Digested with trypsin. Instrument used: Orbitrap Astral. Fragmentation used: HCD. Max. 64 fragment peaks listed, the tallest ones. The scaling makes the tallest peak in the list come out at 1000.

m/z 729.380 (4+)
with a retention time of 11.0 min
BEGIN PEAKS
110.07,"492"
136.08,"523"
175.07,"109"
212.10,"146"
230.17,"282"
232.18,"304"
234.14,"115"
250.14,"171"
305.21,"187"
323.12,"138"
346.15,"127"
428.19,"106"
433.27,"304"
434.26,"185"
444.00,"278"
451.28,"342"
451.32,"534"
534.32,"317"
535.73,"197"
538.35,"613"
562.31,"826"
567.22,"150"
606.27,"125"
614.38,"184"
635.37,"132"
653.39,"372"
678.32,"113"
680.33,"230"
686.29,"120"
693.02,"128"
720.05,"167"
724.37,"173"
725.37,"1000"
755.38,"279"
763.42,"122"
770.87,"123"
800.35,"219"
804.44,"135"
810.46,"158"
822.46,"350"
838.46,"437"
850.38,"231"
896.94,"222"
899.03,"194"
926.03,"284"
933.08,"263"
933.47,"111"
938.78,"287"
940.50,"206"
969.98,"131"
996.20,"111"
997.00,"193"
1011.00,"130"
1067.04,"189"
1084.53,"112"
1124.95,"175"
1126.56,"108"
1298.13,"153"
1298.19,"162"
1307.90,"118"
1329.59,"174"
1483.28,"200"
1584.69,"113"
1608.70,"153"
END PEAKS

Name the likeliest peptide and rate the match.
(tmtpro)-EQYIPNEEFLHSDLLEDSK(tmtpro) (prob. 99%)

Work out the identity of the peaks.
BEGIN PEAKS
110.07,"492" imm. H
136.08,"523" imm. Y
175.07,"109" ?
212.10,"146" ?
230.17,"282" ?
232.18,"304" ?
234.14,"115" ?
250.14,"171" ?
305.21,"187" whole tag
323.12,"138" ?
346.15,"127" ?
428.19,"106" ?
433.27,"304" ?
434.26,"185" b1
444.00,"278" ?
451.28,"342" ?
451.32,"534" y1
534.32,"317" a2
535.73,"197" ?
538.35,"613" y2
562.31,"826" b2
567.22,"150" ?
606.27,"125" ?
614.38,"184" ?
635.37,"132" y3-H2O
653.39,"372" y3
678.32,"113" ?
680.33,"230" ?
686.29,"120" ?
693.02,"128" y15 3+
720.05,"167" ?
724.37,"173" ?
725.37,"1000" b3
755.38,"279" ?
763.42,"122" ?
770.87,"123" ?
800.35,"219" ?
804.44,"135" y11 2+
810.46,"158" ?
822.46,"350" ?
838.46,"437" b4
850.38,"231" ?
896.94,"222" ?
899.03,"194" ?
926.03,"284" ?
933.08,"263" ?
933.47,"111" y13 2+
938.78,"287" ?
940.50,"206" ?
969.98,"131" ?
996.20,"111" ?
997.00,"193" ?
1011.00,"130" ?
1067.04,"189" b15 2+
1084.53,"112" ?
1124.95,"175" ?
1126.56,"108" ?
1298.13,"153" ?
1298.19,"162" ?
1307.90,"118" ?
1329.59,"174" ?
1483.28,"200" ?
1584.69,"113" ?
1608.70,"153" ?
END PEAKS

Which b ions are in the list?
b1, b2, b3, b4 and b15.

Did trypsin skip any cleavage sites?
Missed sites: 0.

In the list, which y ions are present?
y1, y2, y3, y11, y13 and y15.